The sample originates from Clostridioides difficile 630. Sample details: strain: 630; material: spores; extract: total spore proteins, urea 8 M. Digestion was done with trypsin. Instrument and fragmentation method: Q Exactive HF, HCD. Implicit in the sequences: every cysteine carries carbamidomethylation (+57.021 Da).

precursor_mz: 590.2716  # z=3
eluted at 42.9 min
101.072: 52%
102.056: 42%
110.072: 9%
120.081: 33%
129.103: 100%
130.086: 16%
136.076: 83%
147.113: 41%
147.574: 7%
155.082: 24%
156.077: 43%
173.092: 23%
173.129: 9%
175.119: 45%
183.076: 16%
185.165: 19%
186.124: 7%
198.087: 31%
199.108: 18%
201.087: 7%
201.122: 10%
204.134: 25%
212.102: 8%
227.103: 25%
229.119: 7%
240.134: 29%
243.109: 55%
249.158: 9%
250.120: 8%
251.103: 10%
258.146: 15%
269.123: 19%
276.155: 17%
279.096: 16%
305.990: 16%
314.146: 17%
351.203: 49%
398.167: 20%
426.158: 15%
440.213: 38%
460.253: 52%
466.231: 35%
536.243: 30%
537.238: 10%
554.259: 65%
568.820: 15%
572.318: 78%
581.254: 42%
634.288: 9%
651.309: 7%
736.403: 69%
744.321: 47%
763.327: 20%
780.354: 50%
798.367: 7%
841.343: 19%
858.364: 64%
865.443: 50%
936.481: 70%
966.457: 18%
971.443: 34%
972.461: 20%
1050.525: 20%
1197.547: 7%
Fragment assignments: a1 = 102.056; F immonium = 120.081; y1-H2O = 129.103; y1-NH3 = 130.086; Y immonium = 136.076; y1 = 147.113; a2 = 173.092; b2-H2O = 183.076; y2-H2O = 186.124; internal-PE-CO = 199.108; b2 = 201.087; y2 = 204.134; internal-NP = 212.102; internal-PE = 227.103; internal-EK-H2O = 240.134; internal-YD-CO = 251.103; internal-EK = 258.146; internal-YD = 279.096; y3 = 351.203; b4-H2O = 440.213; y4 = 466.231; b5-H2O = 554.259; y5 = 581.254; b6-H2O = 651.309; y6 = 744.321; b7-H2O = 780.354; b7 = 798.367; y7-NH3 = 841.343; y7 = 858.364; y8 = 971.443; y10 = 1197.547
Candidates:
1. EAEKNPEINYDDFGK (prob. 99%)
Modified residues: none | Chemical formula: C77H113N19O29 | Theoretical neutral mass: 1767.7952 Da | Bond coverage: 10 of 14 | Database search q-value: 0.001 | From protein: Glucose-1-phosphate adenylyltransferase (glgC, Q18A75) | Protein positions: 207-221 | Organism: Clostridioides difficile | Order not fixed by the main ion series: E1-A2, E3-N5, P6-E7